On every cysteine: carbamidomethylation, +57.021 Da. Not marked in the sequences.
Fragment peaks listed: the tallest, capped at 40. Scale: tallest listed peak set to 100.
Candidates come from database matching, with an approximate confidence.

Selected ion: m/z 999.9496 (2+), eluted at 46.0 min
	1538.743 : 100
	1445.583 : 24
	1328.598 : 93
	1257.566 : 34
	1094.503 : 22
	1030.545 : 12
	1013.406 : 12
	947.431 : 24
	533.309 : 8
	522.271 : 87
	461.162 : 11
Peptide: DSSGNPIAYFYFDPYSR
Probability correct: 90%
Other contenders: -
Mods: none
Chemical formula: C93H123N21O29
Monoisotopic mass: 1997.8796 Da
Precursor error: +2.5 ppm
Matched intensity: 87%
Bonds covered: 6 of 16
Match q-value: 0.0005
Labelled peaks:
461.162,b5+
522.271,y4+
947.431,y7+
1094.503,y8+
1257.566,y9+
1328.598,y10+
1538.743,y12+

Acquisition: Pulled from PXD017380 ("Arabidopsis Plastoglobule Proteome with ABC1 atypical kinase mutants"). The biological source of the sample is Arabidopsis thaliana. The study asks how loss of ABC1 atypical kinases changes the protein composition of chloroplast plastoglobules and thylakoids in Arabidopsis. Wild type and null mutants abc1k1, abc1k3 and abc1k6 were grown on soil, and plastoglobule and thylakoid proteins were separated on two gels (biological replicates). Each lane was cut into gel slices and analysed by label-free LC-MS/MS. Sample conditions: strain: Col-0; time: 2.5 weeks growth; medium: soil, 16 hour photoperiod. Enzyme: trypsin. Spectra were acquired on Q Exactive.